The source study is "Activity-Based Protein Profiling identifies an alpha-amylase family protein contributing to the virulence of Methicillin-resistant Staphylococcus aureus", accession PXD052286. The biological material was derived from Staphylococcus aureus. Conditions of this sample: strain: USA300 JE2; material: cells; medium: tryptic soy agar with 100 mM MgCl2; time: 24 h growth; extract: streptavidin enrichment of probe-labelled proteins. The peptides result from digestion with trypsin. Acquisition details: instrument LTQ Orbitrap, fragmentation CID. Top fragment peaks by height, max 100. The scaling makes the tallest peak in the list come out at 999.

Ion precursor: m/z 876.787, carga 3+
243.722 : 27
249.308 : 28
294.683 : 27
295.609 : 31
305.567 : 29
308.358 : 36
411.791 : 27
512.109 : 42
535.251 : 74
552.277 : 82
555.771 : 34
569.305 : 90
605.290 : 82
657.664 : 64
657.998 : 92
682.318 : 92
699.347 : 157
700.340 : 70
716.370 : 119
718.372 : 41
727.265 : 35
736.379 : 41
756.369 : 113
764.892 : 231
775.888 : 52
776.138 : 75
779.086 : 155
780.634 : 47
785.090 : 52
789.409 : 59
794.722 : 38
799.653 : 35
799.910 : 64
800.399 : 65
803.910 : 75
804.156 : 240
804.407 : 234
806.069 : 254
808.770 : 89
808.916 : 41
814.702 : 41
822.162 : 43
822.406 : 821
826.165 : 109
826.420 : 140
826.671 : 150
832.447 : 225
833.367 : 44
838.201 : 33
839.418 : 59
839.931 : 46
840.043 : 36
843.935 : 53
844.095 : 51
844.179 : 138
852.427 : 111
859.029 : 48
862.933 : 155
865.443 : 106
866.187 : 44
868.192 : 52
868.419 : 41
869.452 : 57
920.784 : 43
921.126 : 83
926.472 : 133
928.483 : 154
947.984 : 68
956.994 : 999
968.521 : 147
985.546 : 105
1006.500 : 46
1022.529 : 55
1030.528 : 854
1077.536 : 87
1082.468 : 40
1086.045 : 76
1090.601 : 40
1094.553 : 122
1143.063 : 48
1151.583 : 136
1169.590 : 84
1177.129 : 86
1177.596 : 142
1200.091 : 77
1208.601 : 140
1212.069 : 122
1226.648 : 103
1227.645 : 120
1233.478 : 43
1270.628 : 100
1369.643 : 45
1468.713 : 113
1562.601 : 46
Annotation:
605.290,y5
718.372,y6 +I
789.409,y7 +A
926.472,y8 +H
736.379,y13^2
764.892,y14^2 +G
822.406,y15^2 +N(deam)
928.483,y17^2 +IV
956.994,y18^2 +G
1030.528,y19^2 +F
1094.553,y20^2 +Q
1151.583,y21^2 +N
1208.601,y22^2 +N
806.069,y22^3
569.305,b5
716.370,b6 +F
985.546,b9 +GIV
1177.596,b22^2
862.933,y16-H2O^2
947.984,y18-H2O^2
1086.045,y20-NH3^2
1143.063,y21-NH3^2
1200.091,y22-NH3^2
552.277,b5-NH3
699.347,b6-NH3
756.369,b7-NH3
869.452,b8-NH3
968.521,b9-NH3
Likeliest peptide: VLNNQFGIVN(deam)GLMTTVHAITNDQK
Estimated probability: 0.99
Mods: deamidation on N10
Calculated monoisotopic mass: 2627.3377 Da
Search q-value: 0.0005
Source protein: Glyceraldehyde-3-phosphate dehydrogenase 2 (gapA2, P64180)
Protein positions: 164-187
Observed mass: 2627.339 Da